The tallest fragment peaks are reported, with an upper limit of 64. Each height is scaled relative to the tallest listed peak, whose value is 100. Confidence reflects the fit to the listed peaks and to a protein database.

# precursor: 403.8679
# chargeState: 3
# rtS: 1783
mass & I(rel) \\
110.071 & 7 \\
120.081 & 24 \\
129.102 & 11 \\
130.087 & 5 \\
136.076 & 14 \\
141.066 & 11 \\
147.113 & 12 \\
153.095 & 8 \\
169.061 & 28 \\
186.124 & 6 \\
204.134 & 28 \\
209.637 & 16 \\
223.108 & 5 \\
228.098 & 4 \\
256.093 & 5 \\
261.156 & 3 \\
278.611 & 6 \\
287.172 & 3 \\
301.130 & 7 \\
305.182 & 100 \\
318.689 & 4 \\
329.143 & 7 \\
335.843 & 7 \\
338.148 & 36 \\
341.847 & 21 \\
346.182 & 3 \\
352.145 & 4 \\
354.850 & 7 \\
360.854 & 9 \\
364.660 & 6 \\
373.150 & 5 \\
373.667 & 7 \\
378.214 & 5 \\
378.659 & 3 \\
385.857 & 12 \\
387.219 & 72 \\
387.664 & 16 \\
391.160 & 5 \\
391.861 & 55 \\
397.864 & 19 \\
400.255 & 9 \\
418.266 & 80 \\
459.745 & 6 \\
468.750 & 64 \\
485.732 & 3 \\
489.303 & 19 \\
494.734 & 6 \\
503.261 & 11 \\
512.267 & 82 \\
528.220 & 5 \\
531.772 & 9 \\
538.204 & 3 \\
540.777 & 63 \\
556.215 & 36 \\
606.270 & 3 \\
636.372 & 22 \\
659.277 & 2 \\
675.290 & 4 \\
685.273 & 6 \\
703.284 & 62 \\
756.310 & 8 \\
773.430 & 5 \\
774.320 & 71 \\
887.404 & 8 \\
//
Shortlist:
  EGSYHFALTGK | almost certain, 99%
Intensity explained: 82% | Backbone bonds with an ion: 10 of 10 | Observed mass: 1208.582 Da
Annotation: 110.071 = immonium H; 120.081 = immonium F; 129.102 = y1-H2O; 130.087 = y1-NH3; 136.076 = immonium Y; 147.113 = y1; 153.095 = y3 2+; 169.061 = b2-H2O; 186.124 = y2-H2O; 204.134 = y2; 209.637 = y4 2+; 256.093 = b3-H2O; 278.611 = b5-H2O 2+; 287.172 = y3-H2O; 301.130 = YH internal; 305.182 = y3; 318.689 = y6 2+; 341.847 = y9 3+; 352.145 = b6-H2O 2+; 360.854 = y10 3+; 378.214 = y7-H2O 2+; 387.219 = y7 2+; 387.664 = b7-H2O 2+; 397.864 = precursor-H2O 3+; 400.255 = y4-H2O; 418.266 = y4; 459.745 = y8-H2O 2+; 468.750 = y8 2+; 489.303 = y5; 494.734 = b9-H2O 2+; 503.261 = y9-H2O 2+; 512.267 = y9 2+; 531.772 = y10-H2O 2+; 540.777 = y10 2+; 556.215 = b5-H2O; 636.372 = y6; 703.284 = b6-H2O; 773.430 = y7; 774.320 = b7-H2O; 887.404 = b8-H2O

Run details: Sample conditions: run type: standard. The spectra were recorded with HCD fragmentation. Material: synthetic peptides.